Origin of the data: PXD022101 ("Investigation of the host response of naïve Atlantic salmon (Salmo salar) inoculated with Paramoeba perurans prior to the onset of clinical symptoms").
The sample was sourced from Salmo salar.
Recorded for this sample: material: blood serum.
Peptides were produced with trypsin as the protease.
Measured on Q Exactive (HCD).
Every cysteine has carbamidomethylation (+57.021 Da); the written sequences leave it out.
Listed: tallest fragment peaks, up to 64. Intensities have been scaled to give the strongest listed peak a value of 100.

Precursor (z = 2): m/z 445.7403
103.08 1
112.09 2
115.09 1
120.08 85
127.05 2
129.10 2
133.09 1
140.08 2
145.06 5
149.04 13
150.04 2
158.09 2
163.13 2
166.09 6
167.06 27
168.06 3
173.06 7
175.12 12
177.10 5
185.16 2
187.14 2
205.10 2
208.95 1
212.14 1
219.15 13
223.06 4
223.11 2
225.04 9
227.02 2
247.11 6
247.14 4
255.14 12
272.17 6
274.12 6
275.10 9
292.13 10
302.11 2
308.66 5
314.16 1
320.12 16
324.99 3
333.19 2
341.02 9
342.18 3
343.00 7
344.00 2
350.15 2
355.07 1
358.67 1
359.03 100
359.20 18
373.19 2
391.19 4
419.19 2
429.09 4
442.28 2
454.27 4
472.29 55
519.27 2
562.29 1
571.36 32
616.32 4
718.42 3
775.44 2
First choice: N(deam)GFVLSPR
Match confidence: almost certain, 99%
PTMs: deamidation on N1
Chemical formula: C40H63N11O12
Calculated mass: 889.4658 Da
Precursor error: +0.3 ppm
Bonds covered: 7 of 7
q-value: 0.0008
Species: Salmo salar
Neutral mass: 889.466 Da
Order not shown by the fragments: none
Annotation:
120.08  immonium F
472.29  y4
571.36  y5
359.20  y3
320.12  b3
219.15  internal FV-CO
255.14  y2-NH3
175.12  y1
292.13  a3
173.06  b2
272.17  y2
177.10  internal GF-CO
145.06  a2
247.14  internal FV
454.27  y4-H2O
391.19  a4
718.42  y6
342.18  y3-NH3
205.10  internal GF
158.09  y1-NH3
302.11  b3-H2O
112.09  immonium R-NH3
775.44  y7
419.19  b4